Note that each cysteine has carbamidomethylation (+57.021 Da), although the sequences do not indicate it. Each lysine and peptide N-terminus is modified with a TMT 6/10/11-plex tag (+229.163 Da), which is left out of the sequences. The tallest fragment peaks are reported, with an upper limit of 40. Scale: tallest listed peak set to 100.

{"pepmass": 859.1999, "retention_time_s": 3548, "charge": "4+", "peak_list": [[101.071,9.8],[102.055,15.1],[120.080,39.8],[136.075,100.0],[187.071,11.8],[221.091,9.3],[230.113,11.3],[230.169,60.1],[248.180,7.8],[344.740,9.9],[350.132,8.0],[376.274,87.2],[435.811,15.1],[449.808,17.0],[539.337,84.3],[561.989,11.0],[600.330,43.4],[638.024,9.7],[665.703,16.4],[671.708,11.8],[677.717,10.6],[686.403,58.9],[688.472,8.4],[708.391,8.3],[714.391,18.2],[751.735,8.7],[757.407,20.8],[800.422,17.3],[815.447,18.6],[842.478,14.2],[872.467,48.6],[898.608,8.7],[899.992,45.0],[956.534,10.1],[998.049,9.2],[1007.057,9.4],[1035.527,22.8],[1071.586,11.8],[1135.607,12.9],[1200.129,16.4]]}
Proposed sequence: TKPIW[+15.9949]TRNPDDITQEEYGEFYK
P(correct): 65%
Could also be: TKPIWTRNP[+15.9949]DDITQEEYGEFYK, 5%
Same sequence; the site is what is uncertain.
Measured neutral mass: 3432.770 Da
Fragment matches for the first candidate:
imm(Q): 101.071
imm(E): 102.055
imm(F): 120.080
imm(Y): 136.075
internal GE: 187.071
internal YG: 221.091
internal TQ: 230.113
intact tag: 230.169
b2++: 344.740
internal EYG: 350.132
y1+: 376.274
b4++: 449.808
y2+: 539.337
b10+++: 561.989
b11+++: 600.330
b12+++: 638.024
b13+++: 671.708
y3+: 686.403
b2+: 688.472
b14+++: 714.391
b15+++: 757.407
b16+++: 800.422
y4+: 815.447
b10++: 842.478
y5+: 872.467
b4+: 898.608
b11++: 899.992
b12++: 956.534
b13-H2O++: 998.049
b13++: 1007.057
y6+: 1035.527
b15++: 1135.607
b16++: 1200.129

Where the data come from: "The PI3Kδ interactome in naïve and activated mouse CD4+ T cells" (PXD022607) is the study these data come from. Sample species: Mus musculus. Recorded for this sample: material: CD4+ T cell blasts; extract: streptavidin affinity purification; mixed: p110δ-AviTag vs control pull-down, unstimulated vs TCR-stimulated. The enzyme used for digestion was trypsin. Mass spectrometer Q Exactive Plus, fragmentation HCD.